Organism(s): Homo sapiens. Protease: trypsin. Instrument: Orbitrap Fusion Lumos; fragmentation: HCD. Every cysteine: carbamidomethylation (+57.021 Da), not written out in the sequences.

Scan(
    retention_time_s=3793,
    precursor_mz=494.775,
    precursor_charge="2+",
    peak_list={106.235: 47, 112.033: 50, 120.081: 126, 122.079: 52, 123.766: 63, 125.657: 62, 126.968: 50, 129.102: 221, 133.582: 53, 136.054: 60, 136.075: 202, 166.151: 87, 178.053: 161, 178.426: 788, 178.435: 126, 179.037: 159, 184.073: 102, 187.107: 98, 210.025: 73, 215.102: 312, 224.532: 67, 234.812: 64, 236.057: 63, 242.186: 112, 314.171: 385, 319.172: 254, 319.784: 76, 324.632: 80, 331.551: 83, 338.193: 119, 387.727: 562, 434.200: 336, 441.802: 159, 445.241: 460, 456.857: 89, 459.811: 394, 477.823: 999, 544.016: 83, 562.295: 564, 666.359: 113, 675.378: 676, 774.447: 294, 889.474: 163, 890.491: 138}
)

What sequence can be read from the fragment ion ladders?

A precursor at m/z 494.775 with charge 2+ means a neutral mass of 987.535 Da.

Starting from water plus a proton (19.018), the y series reads from the C-terminus:
y? 319.172: +300.154 = an open gap
y? 434.200: +115.028 = D
y? 562.295: +128.095 = K
y? 675.378: +113.083 = L/I
y? 774.447: +99.069 = V
y? 889.474: +115.027 = D
MH+ - last y ion: 99.07 = V

b series (read from the N-terminus; start 1.007, a proton):
b2 215.102: +214.095 = a gap consistent with D + V
b3 314.171: +99.069 = V

Sequence with mass gaps: VDVLKD[300.154 Da]. Leu and Ile weigh the same, so both are written L.

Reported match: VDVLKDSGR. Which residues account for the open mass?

300.154 Da is SGR, whose residues add up to 300.155.
The whole peptide comes to 987.535 Da, against 987.535 measured.

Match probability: 0.99
Matched peaks:
187.107 a2
215.102 b2
242.186 int LK
314.171 b3
319.172 y3
338.193 y6++
387.727 y7++
434.200 y4
445.241 y8++
562.295 y5
675.378 y6
774.447 y7
889.474 y8